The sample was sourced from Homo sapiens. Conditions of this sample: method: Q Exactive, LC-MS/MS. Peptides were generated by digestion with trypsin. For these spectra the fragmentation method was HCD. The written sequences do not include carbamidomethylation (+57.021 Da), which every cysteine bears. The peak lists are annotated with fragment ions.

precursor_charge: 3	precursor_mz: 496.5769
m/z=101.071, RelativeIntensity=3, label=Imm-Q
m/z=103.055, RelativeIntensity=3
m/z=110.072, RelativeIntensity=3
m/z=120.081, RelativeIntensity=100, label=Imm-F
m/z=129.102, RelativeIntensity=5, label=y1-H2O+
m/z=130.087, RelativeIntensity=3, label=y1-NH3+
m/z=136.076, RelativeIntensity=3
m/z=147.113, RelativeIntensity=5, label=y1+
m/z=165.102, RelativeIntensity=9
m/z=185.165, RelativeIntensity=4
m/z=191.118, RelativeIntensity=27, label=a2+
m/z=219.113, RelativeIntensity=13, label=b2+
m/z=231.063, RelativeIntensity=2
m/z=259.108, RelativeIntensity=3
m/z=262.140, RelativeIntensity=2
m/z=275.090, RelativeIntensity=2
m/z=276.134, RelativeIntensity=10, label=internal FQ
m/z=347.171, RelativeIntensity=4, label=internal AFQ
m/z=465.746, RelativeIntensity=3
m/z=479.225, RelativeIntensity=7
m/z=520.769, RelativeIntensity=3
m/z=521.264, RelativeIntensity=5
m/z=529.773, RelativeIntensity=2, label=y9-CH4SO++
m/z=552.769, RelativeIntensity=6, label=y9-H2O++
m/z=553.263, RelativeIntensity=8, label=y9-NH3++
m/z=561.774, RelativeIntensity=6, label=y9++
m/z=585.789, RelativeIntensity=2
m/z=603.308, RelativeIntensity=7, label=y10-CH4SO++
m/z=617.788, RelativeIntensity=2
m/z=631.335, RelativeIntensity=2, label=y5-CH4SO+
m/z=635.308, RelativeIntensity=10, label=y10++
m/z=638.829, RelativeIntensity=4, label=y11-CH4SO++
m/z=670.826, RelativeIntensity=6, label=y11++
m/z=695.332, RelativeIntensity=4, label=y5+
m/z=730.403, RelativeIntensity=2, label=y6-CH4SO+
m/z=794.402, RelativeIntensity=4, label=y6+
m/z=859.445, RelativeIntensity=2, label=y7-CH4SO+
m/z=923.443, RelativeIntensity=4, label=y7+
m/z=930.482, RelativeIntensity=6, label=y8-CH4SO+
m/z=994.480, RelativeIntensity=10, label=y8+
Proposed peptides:
1. FAFQAEVNRMM[Oxidation]K, probability 0.55
2. FAFQAEVNRM[Oxidation]MK, probability 0.45
Observed mass: 1486.709 Da